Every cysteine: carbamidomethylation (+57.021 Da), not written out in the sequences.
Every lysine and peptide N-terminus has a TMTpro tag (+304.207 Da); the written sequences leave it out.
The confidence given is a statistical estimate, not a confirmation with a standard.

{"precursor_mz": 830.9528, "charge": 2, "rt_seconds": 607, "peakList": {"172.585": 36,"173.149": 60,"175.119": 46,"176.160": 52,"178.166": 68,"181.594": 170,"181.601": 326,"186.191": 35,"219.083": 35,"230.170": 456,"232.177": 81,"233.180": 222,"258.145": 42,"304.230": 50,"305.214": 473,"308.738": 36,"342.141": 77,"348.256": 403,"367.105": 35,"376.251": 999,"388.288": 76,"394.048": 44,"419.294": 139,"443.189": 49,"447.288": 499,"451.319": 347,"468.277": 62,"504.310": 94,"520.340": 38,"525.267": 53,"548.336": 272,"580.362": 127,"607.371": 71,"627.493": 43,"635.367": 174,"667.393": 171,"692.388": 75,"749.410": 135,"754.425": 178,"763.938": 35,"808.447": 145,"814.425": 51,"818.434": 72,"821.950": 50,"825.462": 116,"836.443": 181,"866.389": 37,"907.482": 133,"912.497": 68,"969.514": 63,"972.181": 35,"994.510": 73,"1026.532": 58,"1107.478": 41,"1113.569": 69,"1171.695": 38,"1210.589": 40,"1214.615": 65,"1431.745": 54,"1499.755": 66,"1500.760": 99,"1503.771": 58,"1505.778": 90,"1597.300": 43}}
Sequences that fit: {"AATSGGSASSEK": "99%"}
Molecular formula: C56[13C]14H119N15[15N]4O26; Calculated mass: 1659.8925 Da; Intensity explained: 64%; Bonds covered: 11 of 11; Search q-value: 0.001; Species: Mus musculus; Termini: one end was not made by the enzyme; Stretches of unproven order: none
Peak assignments:
305.214  whole tag
348.256  a1
376.251  b1
419.294  a2
447.288  b2
451.319  y1
520.340  a3
548.336  b3
580.362  y2
607.371  a4
635.367  b4
667.393  y3
692.388  b5
749.410  b6
754.425  y4
808.447  a7
818.434  b7-H2O
821.950  precursor-H2O++
825.462  y5
836.443  b7
907.482  b8
912.497  y6
969.514  y7
994.510  b9
1026.532  y8
1113.569  y9
1210.589  b11
1214.615  y10

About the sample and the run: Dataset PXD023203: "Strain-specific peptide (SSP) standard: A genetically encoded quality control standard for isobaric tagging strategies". In terms of species, the sample is from Mus musculus. Conditions of this sample: material: liver; mixed channels: liver from 8 mouse strains (129S1/SvImJ, A/J, C57BL/6J, CAST/EiJ, NOD/ShiLtJ, NZO/HlLtJ, PWK/PhJ, WSB/EiJ). Enzyme: trypsin. Instrument: Orbitrap Eclipse (fragmentation by HCD).